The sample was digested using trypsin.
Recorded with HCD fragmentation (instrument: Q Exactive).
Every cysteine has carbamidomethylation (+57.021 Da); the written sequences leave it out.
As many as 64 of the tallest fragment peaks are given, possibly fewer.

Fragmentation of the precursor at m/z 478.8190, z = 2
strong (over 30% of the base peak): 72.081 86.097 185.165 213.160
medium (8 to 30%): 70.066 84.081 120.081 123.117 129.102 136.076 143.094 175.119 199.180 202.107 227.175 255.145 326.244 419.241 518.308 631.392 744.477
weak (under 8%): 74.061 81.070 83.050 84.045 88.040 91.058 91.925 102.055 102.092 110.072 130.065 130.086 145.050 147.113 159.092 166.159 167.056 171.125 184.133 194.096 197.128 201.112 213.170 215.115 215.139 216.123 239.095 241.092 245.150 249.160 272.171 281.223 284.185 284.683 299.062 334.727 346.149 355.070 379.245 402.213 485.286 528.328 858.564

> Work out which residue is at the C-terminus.
That is arginine (R).

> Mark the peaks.
mz,ion
175.12,y1
272.17,y2
419.24,y3
518.31,y4
631.39,y5
744.48,y6
213.16,b2
326.24,b3
255.15,y2-NH3
402.21,y3-NH3
185.17,a2
199.18,internal-LL-CO
227.18,internal-LL
70.07,P immonium
72.08,V immonium
86.10,L/I immonium
120.08,F immonium

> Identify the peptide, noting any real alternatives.
VLLIVFPR
Reliability: near certain, 99%
Other candidates: none in contention

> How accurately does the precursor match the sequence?
That is an error of +1.6 ppm, since the calculated m/z is 478.8182.

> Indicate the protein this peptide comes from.
Glycosyltransferase (COPRO5265_0747, B5Y8J8, Coprothermobacter proteolyticus), residues 53 to 60.

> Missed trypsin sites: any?
Zero.

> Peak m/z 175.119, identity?
That peak, m/z 175.119, is y1: the last residue (R), charge 1+.